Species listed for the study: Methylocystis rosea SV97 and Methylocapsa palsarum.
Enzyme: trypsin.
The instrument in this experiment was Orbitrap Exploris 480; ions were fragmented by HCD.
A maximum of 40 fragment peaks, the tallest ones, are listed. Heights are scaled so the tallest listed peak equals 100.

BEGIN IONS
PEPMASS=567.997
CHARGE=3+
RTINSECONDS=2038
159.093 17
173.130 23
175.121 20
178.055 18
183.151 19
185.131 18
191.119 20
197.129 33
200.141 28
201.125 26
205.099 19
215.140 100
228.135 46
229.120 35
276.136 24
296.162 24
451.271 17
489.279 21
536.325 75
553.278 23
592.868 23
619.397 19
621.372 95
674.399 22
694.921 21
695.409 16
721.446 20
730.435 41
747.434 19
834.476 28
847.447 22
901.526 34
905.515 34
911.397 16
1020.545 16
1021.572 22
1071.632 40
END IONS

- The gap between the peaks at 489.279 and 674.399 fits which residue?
  The residue matching the gap of 185.120 is lysine (K) with carbamidomethylation, residue mass 185.116.

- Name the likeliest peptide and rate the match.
  ELAFGLGLNLK[Carbamidomethyl]QVSR
Estimated probability: 0.90

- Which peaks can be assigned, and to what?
  175.121,y1
489.279,y4
674.399,y5
901.526,y7
451.271,y7(2+)
1071.632,y9
536.325,y9(2+)
592.868,y10(2+)
621.372,y11(2+)
694.921,y12(2+)
730.435,y13(2+)
296.162,b3-18
215.140,a2
185.131,int LA
200.141,int LN-28
205.099,int FG
228.135,int LN
276.136,int AFG

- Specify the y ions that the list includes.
  y1, y4, y5, y7, y9, y10, y11, y12 and y13.

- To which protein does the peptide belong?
  Succinate--CoA ligase [ADP-forming] subunit beta (sucC, A0A1I3VSQ4, Methylocapsa palsarum), residues 174 to 188.

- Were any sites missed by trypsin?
  Missed sites: 0.